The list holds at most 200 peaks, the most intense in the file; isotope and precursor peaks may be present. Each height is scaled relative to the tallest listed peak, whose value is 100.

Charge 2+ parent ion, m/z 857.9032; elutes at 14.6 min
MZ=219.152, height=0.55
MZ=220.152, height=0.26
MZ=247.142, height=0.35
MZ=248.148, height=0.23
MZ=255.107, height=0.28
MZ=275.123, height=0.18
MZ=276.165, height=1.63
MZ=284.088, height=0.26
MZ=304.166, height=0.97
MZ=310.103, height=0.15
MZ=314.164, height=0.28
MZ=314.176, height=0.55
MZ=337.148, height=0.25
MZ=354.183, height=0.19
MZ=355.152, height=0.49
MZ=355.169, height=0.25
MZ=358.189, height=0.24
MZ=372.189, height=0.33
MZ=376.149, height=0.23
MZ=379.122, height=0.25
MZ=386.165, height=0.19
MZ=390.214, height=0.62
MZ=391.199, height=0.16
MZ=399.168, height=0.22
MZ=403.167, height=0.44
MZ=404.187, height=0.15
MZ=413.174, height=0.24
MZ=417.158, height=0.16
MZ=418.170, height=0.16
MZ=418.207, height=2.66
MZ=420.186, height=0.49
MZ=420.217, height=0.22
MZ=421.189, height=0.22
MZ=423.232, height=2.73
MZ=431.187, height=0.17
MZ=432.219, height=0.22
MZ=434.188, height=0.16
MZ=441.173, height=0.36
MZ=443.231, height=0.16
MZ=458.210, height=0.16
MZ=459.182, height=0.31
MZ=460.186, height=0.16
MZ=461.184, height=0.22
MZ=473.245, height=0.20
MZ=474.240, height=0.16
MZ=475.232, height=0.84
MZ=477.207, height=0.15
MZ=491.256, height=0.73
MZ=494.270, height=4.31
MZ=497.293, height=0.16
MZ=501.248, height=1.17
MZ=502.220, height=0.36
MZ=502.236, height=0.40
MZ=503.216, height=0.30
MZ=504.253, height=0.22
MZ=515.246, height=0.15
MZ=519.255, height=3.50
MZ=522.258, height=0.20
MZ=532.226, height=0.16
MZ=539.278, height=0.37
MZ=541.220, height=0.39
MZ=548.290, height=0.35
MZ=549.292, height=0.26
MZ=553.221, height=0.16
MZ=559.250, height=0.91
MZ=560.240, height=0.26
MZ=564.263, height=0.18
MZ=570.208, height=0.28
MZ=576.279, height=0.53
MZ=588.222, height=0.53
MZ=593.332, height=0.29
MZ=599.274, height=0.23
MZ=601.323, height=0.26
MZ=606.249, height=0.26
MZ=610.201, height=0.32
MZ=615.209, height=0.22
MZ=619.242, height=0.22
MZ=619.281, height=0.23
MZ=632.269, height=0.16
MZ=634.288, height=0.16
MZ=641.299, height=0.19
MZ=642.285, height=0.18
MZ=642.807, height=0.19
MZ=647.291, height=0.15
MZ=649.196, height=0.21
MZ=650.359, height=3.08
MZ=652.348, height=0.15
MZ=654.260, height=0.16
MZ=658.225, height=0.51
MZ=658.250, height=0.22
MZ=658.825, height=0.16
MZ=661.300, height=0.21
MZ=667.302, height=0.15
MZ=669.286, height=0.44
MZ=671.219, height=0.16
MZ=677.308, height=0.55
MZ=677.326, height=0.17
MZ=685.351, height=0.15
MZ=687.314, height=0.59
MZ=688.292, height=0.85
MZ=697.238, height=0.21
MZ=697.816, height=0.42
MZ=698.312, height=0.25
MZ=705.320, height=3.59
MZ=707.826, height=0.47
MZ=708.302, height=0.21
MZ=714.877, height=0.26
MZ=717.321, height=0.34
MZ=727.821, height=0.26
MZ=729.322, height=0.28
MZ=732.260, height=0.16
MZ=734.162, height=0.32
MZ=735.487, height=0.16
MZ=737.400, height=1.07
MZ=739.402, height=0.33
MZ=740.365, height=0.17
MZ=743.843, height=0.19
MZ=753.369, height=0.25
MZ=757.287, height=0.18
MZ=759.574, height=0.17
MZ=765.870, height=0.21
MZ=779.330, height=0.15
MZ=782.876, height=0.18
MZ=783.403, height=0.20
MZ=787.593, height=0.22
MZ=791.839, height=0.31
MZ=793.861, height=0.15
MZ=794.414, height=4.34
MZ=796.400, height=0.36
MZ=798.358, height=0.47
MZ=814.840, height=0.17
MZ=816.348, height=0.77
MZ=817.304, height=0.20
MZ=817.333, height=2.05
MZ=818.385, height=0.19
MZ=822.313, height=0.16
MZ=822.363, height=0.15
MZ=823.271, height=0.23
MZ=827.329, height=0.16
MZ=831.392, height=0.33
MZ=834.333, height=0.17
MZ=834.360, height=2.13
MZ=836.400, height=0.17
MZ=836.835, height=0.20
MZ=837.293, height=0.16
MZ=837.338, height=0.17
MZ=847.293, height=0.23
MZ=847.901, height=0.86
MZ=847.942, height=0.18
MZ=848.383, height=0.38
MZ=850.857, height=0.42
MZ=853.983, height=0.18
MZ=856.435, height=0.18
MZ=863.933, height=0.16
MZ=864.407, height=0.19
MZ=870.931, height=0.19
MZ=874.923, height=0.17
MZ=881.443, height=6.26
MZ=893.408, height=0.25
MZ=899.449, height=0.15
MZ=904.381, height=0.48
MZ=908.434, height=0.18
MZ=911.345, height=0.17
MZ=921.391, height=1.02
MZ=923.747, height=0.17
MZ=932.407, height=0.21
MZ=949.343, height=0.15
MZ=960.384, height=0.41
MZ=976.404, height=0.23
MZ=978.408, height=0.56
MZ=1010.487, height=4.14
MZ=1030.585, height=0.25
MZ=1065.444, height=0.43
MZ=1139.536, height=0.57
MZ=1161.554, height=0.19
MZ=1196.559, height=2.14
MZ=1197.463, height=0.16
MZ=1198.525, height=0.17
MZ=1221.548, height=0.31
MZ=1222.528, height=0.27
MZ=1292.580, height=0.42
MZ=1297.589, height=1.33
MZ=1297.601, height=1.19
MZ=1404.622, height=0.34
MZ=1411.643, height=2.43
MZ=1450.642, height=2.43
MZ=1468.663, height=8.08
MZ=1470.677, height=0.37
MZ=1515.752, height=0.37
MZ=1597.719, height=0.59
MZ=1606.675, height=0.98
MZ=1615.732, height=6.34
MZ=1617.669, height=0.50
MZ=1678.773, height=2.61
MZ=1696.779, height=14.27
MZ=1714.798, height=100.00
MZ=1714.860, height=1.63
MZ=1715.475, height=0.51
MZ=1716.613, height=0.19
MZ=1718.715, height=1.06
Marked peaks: 276.165 = y2 +TR; 423.232 = y3 +F; 494.270 = y4 +A; 593.332 = y5 +V; 650.359 = y6 +G; 737.400 = y7 +S; 794.414 = y8 +G; 881.443 = y9 +S; 1010.487 = y10 +E; 1139.536 = y11 +E; 1196.559 = y12 +G; 1297.601 = y13 +T; 1411.643 = y14 +N; 1468.663 = y15 +G; 1615.732 = y16 +F; 247.142 = b2 +VF; 304.166 = b3 +G; 418.207 = b4 +N; 519.255 = b5 +T; 576.279 = b6 +G; 705.320 = b7 +E; 834.360 = b8 +E; 921.391 = b9 +S; 978.408 = b10 +G; 1065.444 = b11 +S; 1292.580 = b14 +GVA; 432.219 = y9-H2O++; 697.816 = y14-NH3++; 1450.642 = y15-H2O; 1597.719 = y16-H2O; 501.248 = b5-H2O; 559.250 = b6-NH3; 687.314 = b7-H2O; 688.292 = b7-NH3; 816.348 = b8-H2O; 817.333 = b8-NH3; 219.152 = a2; 390.214 = a4; 677.326 = a7; 1714.798 = precursor; 417.158 = int. TGEE; 420.186 = int. FGNT; 421.189 = int. FGNT iso1; 698.312 = y14-NH3++ iso1
Match: VFGNTGEESGSGVAFTR (firm)
Modifications: none | Elemental formula: C73H111N21O27 | Error: -2.3 ppm | Explained intensity: 75% | Bonds covered: 15 of 16 | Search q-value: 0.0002 | Protein: Pyruvate, phosphate dikinase (Amuc_1974, B2UNS1) | Position in protein: 267-283 | Organism: Akkermansia muciniphila | Measured neutral mass: 1713.792 Da | Termini: one end was not made by the enzyme | Residues the ladder does not order: T16-R17

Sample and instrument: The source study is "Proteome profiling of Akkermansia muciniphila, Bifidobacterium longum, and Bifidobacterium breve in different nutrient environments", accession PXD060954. Biological source: Akkermansia muciniphila ATCC BAA-835. Experimental condition: strain: ATCC BAA-835; treatment: monoculture; medium: BHI base medium; material: cell pellet; time: 24 h. Proteolysis was carried out with trypsin. The measurements were made on timsTOF Pro.